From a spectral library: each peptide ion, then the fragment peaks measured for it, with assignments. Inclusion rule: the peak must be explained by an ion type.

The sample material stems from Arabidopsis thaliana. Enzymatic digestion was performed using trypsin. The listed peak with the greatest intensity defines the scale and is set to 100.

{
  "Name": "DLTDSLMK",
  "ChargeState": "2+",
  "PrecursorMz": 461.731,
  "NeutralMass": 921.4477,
  "peaks": [[74.061, 2, "imm T"], [84.081, 4, "imm K-NH3"], [86.097, 24, "imm L/I"], [88.040, 5, "a1"], [104.053, 3, "imm M"], [129.102, 9, "y1-H2O"], [130.086, 5, "y1-NH3"], [147.113, 12, "y1"], [201.123, 100, "a2"], [217.082, 2, "int. TD"], [229.118, 12, "b2"], [260.142, 2, "y2-H2O"], [278.153, 13, "y2"], [286.103, 2, "int. TDS-H2O"], [298.139, 1, "int. DSL-H2O"], [304.113, 5, "int. TDS"], [316.149, 2, "int. DSL"], [391.237, 3, "y3"], [417.196, 4, "int. LTDS"], [452.724, 3, "parent-H2O 2+"], [478.268, 8, "y4"], [593.295, 6, "y5"], [694.342, 24, "y6"]]
}
Est. probability: 99%